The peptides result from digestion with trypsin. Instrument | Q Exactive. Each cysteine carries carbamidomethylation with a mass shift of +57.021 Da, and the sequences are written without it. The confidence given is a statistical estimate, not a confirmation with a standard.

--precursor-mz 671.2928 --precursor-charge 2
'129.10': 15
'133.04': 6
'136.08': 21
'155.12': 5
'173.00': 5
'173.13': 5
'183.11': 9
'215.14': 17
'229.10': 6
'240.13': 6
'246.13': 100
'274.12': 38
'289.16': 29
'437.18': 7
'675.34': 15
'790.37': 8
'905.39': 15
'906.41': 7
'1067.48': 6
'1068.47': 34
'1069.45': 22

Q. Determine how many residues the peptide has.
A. 11 amino acid residues.

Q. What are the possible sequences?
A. CLYDN[+0.9840]GTLDNR
Chance of being right: 0.99

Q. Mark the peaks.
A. [(133.04, "a1"), (136.08, "imm. Y"), (215.14, "internal-TL"), (246.13, "a2"), (274.12, "b2"), (289.16, "y2"), (437.18, "b3"), (675.34, "y6"), (790.37, "y7"), (905.39, "y8"), (1068.47, "y9")]

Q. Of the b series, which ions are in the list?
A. b2 and b3.

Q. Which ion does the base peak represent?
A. m/z 246.13 = a2; the first 2 residues (CL), charge 1+, minus CO.

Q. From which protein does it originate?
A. Probable serine protease inhibitor (THAPSDRAFT_23814, B8C789, Thalassiosira pseudonana), residues 432 to 442; the same sequence is also encoded elsewhere (other genes: 1).